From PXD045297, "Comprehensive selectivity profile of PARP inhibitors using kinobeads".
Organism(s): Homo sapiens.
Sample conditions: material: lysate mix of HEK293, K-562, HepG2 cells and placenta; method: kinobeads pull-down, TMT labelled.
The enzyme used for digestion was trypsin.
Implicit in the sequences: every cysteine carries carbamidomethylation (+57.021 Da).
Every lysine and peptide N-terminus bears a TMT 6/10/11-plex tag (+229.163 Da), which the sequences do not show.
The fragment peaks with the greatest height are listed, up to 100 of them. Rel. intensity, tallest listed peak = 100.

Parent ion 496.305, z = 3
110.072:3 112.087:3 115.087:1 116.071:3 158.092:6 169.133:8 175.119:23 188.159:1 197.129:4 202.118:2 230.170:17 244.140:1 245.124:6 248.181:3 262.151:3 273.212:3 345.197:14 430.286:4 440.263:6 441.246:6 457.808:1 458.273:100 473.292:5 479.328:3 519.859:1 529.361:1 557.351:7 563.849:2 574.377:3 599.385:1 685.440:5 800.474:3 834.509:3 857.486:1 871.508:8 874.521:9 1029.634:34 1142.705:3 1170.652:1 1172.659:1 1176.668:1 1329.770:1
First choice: DIVKDPVSR (confidence 99%)
Formula: C60[13C]8H117N15[15N]2O19 | Calculated monoisotopic mass: 1485.8921 Da | Backbone bonds with an ion: 7 of 8 | Cleavage: one end was not made by the enzyme
Ion assignments: 112.087 is immonium R-17; 158.092 is y1-17; 169.133 is internal PV-28; 175.119 is y1; 197.129 is internal PV; 230.170 is cleaved tag; 244.140 is y2-18; 245.124 is y2-17; 262.151 is y2; 345.197 is b1; 430.286 is a2; 440.263 is y4-18; 441.246 is y4-17; 457.808 is b4^2; 473.292 is internal KD; 529.361 is a3; 557.351 is b3; 563.849 is b6^2; 685.440 is internal IVKD; 1029.634 is b5; 1142.705 is y8